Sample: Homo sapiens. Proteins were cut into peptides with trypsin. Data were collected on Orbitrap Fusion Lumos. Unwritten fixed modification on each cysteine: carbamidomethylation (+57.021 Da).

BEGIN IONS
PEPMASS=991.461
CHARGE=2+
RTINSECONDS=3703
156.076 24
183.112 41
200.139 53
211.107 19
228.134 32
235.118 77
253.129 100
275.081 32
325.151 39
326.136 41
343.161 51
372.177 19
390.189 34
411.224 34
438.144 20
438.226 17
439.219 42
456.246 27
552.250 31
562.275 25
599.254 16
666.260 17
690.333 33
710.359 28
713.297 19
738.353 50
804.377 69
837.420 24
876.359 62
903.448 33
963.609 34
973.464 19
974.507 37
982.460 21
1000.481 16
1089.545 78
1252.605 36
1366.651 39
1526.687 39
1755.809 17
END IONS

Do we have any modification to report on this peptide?
No, none.

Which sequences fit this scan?
QVDLCNYVSVNGATAHPH - confident, 99%

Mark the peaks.
m/z 156.076: y1
m/z 200.139: a2
m/z 211.107: b2-NH3
m/z 228.134: b2
m/z 235.118: y2-H2O
m/z 253.129: y2
m/z 275.081: internal-CN
m/z 325.151: b3-H2O
m/z 326.136: b3-NH3
m/z 343.161: b3
m/z 372.177: y3-H2O
m/z 390.189: y3
m/z 438.144: internal-CNY
m/z 439.219: b4-NH3
m/z 456.246: b4
m/z 562.275: y5
m/z 599.254: b5-NH3
m/z 690.333: y7
m/z 713.297: b6-NH3
m/z 804.377: y8
m/z 876.359: b7-NH3
m/z 903.448: y9
m/z 982.460: precursor-H2O++
m/z 1089.545: y11
m/z 1252.605: y12
m/z 1366.651: y13
m/z 1526.687: y14

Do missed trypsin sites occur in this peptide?
Missed sites: 0.

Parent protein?
Retinoid isomerohydrolase (RPE65, Q16518), residues 165 to 182.